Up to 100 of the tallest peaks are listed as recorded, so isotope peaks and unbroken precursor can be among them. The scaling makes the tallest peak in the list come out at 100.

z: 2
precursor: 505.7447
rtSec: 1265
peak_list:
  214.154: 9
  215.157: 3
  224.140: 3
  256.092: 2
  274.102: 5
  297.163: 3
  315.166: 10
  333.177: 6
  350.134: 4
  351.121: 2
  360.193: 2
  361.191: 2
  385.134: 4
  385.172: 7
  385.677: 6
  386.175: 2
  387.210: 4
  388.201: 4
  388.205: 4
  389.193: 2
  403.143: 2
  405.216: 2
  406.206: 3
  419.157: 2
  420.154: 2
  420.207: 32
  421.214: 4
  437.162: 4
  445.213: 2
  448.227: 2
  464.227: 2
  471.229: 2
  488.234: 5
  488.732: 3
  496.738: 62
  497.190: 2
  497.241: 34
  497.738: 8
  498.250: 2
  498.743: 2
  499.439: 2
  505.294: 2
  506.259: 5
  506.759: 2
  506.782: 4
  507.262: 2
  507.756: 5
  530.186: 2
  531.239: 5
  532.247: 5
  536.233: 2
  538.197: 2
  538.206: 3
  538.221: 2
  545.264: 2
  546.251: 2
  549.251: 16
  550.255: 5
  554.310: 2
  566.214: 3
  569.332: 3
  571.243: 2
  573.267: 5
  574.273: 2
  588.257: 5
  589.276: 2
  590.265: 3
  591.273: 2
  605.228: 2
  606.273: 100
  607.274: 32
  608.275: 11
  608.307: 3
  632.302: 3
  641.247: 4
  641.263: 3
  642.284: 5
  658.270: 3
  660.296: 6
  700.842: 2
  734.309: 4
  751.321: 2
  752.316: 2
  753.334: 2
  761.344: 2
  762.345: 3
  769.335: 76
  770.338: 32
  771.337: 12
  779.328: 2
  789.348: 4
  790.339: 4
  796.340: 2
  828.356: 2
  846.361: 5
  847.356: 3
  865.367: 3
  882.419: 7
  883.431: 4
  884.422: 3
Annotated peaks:
m/z 333.177: y3 +EGK
m/z 420.207: y4 +S
m/z 549.251: y5 +E
m/z 606.273: y6 +G
m/z 769.335: y7 +Y
m/z 385.172: y7(2+)
m/z 882.419: y8 +L
m/z 405.216: b3 +QLY
m/z 315.166: y3-H2O
m/z 531.239: y5-H2O
m/z 588.257: y6-H2O
m/z 751.321: y7-H2O
m/z 224.140: b2-H2O
m/z 445.213: b4-NH3
m/z 573.267: b5-H2O
m/z 660.296: b6-H2O
m/z 789.348: b7-H2O
m/z 846.361: b8-H2O
m/z 214.154: a2
m/z 496.738: precursor-H2O(2+)
m/z 256.092: int GES-H2O
m/z 274.102: int GES
m/z 350.134: int YGE
m/z 403.143: int GESE
m/z 215.157: a2 M+1
m/z 385.677: y7(2+) M+1
m/z 386.175: y7(2+) M+2
m/z 421.214: y4 M+1
m/z 497.241: precursor-H2O(2+) M+1
m/z 497.738: precursor-H2O(2+) M+2
m/z 550.255: y5 M+1
m/z 574.273: b5-H2O M+1
m/z 607.274: y6 M+1
m/z 608.275: y6 M+2
m/z 770.338: y7 M+1
m/z 771.337: y7 M+2
Assignment: QLYGESEGK, near certain
Formula: C43H67N11O17; Mass error: +3.2 ppm; Cleavages seen: 6 of 8; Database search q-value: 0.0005; Protein match: Glucose-6-phosphate isomerase (pgi, A0AA37KKW3); Observed mass: 1009.475 Da; Order not shown by the fragments: E7-K9

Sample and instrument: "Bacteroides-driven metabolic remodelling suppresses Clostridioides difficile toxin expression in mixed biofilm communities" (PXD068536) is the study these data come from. The sample analysed here came from Phocaeicola dorei CL02T00C15. Sample conditions: strain: CL02T00C15; medium: SAB+ broth. The proteins underwent trypsin digestion. These spectra were measured on timsTOF Pro.